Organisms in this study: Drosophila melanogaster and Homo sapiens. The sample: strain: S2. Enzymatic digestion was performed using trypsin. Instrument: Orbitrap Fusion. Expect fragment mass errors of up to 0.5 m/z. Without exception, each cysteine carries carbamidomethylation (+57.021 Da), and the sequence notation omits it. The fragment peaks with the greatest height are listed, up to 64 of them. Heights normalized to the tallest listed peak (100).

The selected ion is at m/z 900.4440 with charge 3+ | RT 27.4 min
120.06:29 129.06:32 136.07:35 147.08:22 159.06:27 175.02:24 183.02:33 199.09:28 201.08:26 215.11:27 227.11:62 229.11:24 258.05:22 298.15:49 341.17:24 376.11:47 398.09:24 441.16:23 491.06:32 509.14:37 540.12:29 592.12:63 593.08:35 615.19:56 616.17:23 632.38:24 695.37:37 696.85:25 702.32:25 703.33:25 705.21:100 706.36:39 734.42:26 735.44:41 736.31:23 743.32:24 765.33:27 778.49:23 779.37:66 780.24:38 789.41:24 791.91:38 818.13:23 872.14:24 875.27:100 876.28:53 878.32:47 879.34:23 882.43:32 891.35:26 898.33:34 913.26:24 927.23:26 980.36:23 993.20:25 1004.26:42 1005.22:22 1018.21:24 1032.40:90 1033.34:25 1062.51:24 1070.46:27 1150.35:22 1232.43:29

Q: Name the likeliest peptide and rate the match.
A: VAMTHPAAVTTCNLDLEGLITDSNR, near certain

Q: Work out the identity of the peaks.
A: 175.02 is y1, 376.11 is y3, 491.06 is y4, 540.12 is b5, 592.12 is y5, 705.21 is y6, 706.36 is y6 isotope, 734.42 is b14²⁺, 779.37 is b8, 780.24 is b8 isotope, 791.91 is b15²⁺, 875.27 is y8, 876.28 is y8 isotope, 878.32 is b9, 879.34 is b9 isotope, 913.26 is b17²⁺, 1004.26 is y9, 1005.22 is y9 isotope, 1032.40 is y19²⁺, 1062.51 is b11-H2O, 1232.43 is y11

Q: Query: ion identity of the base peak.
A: Identity of m/z 875.27: y8 - the last 8 residues (GLITDSNR), charge 1+.

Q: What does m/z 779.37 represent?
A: That's b8 at m/z 779.37, in other words the first 8 residues (VAMTHPAA), charge 1+.

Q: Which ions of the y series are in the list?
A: y1, y3, y4, y5, y6, y8, y9, y11 and y19.